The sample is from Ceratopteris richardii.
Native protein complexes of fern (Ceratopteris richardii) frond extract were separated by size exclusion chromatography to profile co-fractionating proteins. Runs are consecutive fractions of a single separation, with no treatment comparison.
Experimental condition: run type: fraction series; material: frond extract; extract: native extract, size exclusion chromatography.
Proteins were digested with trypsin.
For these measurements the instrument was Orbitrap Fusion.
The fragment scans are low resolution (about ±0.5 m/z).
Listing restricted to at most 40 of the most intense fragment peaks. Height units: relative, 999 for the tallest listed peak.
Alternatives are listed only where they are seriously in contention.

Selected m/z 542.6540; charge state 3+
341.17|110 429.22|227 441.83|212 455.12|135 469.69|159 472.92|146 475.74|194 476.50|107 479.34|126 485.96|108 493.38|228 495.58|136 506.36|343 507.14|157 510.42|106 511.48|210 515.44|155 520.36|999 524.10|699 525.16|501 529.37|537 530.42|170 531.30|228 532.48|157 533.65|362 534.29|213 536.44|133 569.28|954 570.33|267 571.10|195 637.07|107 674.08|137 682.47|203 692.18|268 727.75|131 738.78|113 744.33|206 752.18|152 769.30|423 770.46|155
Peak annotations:
| m/z | ion |
|---|---|
| 569.28 | y5 |
| 682.47 | y6 +L |
| 769.30 | y7 +S |
| 441.83 | y8++ +L |
| 341.17 | b3 +KIV |
| 744.33 | b8 |
| 429.22 | b9++ +L |
| 472.92 | b10++ +S |
| 529.37 | b11++ +L |
| 692.18 | b14++ +PEV |
| 520.36 | b11-H2O++ |
| 570.33 | y5 13C |
| 770.46 | y7 13C |
Interpretation: KIVSSTGALSLPEVPK
Conf.: 0.90
Close rivals: none
Calculated mass: 1624.9400 Da; Precursor error: +0.1 ppm; Bond coverage: 6 of 15; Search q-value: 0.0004; Taxon: Ceratopteris richardii; Residues whose order the peaks leave open: K1-V3, S4-A8, P12-V14, P15-K16